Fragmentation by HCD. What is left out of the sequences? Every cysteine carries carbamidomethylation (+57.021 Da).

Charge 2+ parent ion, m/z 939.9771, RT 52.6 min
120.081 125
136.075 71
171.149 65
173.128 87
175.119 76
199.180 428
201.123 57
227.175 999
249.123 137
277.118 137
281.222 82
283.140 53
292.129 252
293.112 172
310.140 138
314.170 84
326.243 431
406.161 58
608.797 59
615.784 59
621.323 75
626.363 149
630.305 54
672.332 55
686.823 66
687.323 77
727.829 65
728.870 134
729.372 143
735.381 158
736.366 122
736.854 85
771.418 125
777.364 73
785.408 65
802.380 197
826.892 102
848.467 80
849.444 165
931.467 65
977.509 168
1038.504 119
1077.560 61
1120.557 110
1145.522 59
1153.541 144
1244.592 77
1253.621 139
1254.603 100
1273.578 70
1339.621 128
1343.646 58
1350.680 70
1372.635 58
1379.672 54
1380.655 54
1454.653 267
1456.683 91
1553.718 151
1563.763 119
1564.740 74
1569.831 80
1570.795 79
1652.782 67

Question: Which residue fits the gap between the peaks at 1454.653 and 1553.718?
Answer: A residue mass of 99.068, that of valine (V), matches the observed gap of 99.065.

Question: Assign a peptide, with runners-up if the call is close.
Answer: ILVVDWDVHHGQGIQY
Certainty: firm
Competing matches: none

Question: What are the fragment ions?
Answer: {"310.140": "y2 +QY", "802.380": "y7", "1038.504": "y9 +VH", "1153.541": "y10 +D", "1339.621": "y11 +W", "1454.653": "y12 +D", "727.829": "y12++", "1553.718": "y13 +V", "777.364": "y13++", "1652.782": "y14 +V", "826.892": "y14++", "227.175": "b2 +IL", "326.243": "b3 +V", "1077.560": "b9", "728.870": "b13++", "1569.831": "b14 +I", "785.408": "b14++", "849.444": "b15++ +Q", "292.129": "y2-H2O", "293.112": "y2-NH3", "1253.621": "b11-H2O", "199.180": "a2", "931.467": "precursor-NH3++", "314.170": "internal-VVD", "136.075": "imm(Y)", "729.372": "b13++ isotope"}

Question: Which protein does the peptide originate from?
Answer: Polyamine deacetylase HDAC10 (HDAC10, Q969S8), residues 166 to 181.

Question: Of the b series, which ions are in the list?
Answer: b2, b3, b9, b13, b14 and b15.

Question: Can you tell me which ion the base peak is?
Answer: m/z 227.175, ion b2, the first 2 residues (IL), charge 1+.

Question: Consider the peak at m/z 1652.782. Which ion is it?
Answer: m/z 1652.782 is identified as y14, representing the last 14 residues (VVDWDVHHGQGIQY), charge 1+.